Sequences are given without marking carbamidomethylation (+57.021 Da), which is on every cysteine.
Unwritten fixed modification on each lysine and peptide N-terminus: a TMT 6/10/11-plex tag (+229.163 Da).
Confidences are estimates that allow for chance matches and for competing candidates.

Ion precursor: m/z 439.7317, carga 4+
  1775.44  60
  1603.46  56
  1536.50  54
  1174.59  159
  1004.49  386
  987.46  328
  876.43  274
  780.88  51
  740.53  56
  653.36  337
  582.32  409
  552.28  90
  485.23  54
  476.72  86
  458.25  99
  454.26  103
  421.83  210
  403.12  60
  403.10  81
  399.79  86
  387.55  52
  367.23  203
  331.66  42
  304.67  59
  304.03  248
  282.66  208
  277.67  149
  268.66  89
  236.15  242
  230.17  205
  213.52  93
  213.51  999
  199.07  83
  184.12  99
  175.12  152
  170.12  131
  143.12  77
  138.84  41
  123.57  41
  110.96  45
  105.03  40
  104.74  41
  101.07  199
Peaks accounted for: 175.12 y1 +R, 876.43 y8, 1004.49 y9 +Q, 552.28 y10++ +V, 1174.59 y11 +A, 367.23 b1 +H, 184.12 b1++, 454.26 b2 +S, 582.32 b3 +Q, 653.36 b4 +A, 458.25 y4-NH3, 987.46 y9-NH3, 282.66 b3-H2O++, 101.07 imm(Q), 230.17 intact tag
Call: HSQAVQGQSEGSRR, probability 0.99
Theoretical neutral mass: 1754.8975 Da
Precursor mass error: +0.1 ppm
Bonds covered: 7 of 13
Protein match: Filaggrin (FLG, P20930)
Taxon: Homo sapiens

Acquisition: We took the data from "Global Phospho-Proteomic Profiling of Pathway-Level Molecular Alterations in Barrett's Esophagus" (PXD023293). The sample was sourced from Homo sapiens. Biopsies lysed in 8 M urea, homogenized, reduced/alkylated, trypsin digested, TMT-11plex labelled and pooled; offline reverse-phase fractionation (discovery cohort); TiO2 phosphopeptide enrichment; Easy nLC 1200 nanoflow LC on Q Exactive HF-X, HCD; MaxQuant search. Enzyme: trypsin. The data come from Q Exactive HF-X. Processing: isotope clusters collapsed and converted to charge 1; other peaks left as measured.